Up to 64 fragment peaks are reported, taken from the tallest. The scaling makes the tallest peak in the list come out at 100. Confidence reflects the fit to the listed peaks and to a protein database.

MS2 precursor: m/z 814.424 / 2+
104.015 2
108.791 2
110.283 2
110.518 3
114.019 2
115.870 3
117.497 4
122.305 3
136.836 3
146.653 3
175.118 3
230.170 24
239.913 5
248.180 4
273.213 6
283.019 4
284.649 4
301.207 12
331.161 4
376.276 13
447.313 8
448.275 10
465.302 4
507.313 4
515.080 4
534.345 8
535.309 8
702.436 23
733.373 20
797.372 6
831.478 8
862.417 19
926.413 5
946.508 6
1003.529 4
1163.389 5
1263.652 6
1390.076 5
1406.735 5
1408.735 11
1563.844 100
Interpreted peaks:
376.276  y1
447.313  y2
534.345  y3
702.436  y5
831.478  y6
946.508  y7
301.207  b1
448.275  b2
535.309  b3
797.372  b5
926.413  b6
733.373  b5-CH4SO
862.417  b6-CH4SO
273.213  a1
507.313  a3
230.170  tag ion
Plausible peptides: {"(+229.16)-AFSM(+15.99)DEPASAK(+229.16)": 0.99}
Modifications: a TMT 6/10/11-plex tag on the N-terminus, oxidation on M4 and a TMT 6/10/11-plex tag on K11; Formula: C65[13C]8H116N14[15N]2O23S; Theoretical neutral mass: 1626.8329 Da; Intensity explained: 48%; Precursor neutral mass: 1626.833 Da; Residues the ladder does not order: P7-A8

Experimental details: The sample was prepared from Canis lupus familiaris. Recorded for this sample: strain: MDCK-II. Digested with trypsin. The instrument was Orbitrap Fusion Lumos.